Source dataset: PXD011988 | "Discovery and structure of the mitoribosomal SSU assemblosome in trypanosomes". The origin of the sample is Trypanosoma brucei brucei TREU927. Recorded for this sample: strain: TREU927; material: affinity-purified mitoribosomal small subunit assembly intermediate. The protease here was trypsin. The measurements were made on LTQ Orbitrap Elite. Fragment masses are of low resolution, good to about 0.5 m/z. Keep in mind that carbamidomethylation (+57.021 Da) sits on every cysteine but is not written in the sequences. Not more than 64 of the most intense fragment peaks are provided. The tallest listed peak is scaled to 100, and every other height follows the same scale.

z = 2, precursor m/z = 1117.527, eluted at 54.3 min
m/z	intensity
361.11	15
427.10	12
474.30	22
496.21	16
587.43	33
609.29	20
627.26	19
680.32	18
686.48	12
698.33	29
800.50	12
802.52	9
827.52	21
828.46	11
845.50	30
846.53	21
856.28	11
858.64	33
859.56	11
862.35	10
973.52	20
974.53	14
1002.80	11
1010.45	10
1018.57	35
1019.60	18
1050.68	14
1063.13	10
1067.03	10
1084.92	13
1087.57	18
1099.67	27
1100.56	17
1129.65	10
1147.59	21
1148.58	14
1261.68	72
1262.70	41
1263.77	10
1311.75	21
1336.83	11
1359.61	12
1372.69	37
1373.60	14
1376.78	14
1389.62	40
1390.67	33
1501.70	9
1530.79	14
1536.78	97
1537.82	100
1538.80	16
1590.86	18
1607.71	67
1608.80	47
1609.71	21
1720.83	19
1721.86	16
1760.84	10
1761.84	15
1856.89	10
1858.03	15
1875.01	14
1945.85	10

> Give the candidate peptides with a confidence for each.
  SPEEALAFQNECGDVLLADR | 99%

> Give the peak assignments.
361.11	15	y3
427.10	12	?
474.30	22	y4
496.21	16	b5-H2O
587.43	33	y5
609.29	20	b6-H2O
627.26	19	b6
680.32	18	b7-H2O
686.48	12	y6
698.33	29	b7
800.50	12	?
802.52	9	?
827.52	21	b8-H2O
828.46	11	b8-H2O iso1
845.50	30	b8
846.53	21	b8 iso1
856.28	11	?
858.64	33	y8
859.56	11	y8 iso1
862.35	10	?
973.52	20	b9
974.53	14	b9 iso1
1002.80	11	?
1010.45	10	?
1018.57	35	y9
1019.60	18	y9 iso1
1050.68	14	?
1063.13	10	?
1067.03	10	?
1084.92	13	?
1087.57	18	b10
1099.67	27	?
1100.56	17	?
1129.65	10	y10-H2O
1147.59	21	y10
1148.58	14	y10 iso1
1261.68	72	y11
1262.70	41	y11 iso1
1263.77	10	?
1311.75	21	?
1336.83	11	?
1359.61	12	b12-NH3
1372.69	37	y12-NH3
1373.60	14	y12-NH3 iso1
1376.78	14	b12
1389.62	40	y12
1390.67	33	y12 iso1
1501.70	9	?
1530.79	14	?
1536.78	97	y13
1537.82	100	y13 iso1
1538.80	16	?
1590.86	18	y14-NH3
1607.71	67	y14
1608.80	47	y14 iso1
1609.71	21	?
1720.83	19	y15
1721.86	16	y15 iso1
1760.84	10	b16
1761.84	15	?
1856.89	10	b17-NH3
1858.03	15	?
1875.01	14	?
1945.85	10	?

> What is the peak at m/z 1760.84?
At m/z 1760.84 the ion is b16, which denotes the first 16 residues (SPEEALAFQNECGDVL), charge 1+.

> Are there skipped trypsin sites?
No missed sites.

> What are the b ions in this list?
b6, b7, b8, b9, b10, b12 and b16.